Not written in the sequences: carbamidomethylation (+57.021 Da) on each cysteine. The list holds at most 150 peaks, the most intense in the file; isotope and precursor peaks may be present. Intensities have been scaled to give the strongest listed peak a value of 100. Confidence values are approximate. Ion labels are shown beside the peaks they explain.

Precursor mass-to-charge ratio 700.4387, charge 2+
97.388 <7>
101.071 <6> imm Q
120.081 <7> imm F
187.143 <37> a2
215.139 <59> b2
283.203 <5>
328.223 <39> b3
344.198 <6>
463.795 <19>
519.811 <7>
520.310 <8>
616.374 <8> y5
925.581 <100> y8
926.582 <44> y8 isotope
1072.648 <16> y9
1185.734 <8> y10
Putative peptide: TLLFPLVIISQR 90%
Modifications: none; Formula: C67H114N16O16; Matched intensity: 86%; Backbone bonds with an ion: 4 of 11; Protein match: Membrane insertase YidC/Oxa/ALB C-terminal domain-containing protein (NEZAVI_LOCUS1863, A0A9P0H0U8); Position in protein: 152-163; Species: Nezara viridula; Neutral mass: 1398.863 Da; Order not shown by the fragments: T1-L2, P5-V7, I8-R12

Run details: Origin (species): Nezara viridula. Sample conditions: material: salivary glands; sex and stage: mature female; extract: soluble protein extract, trypsin digest. Peptides were produced with trypsin as the protease. Spectra from Q Exactive Plus.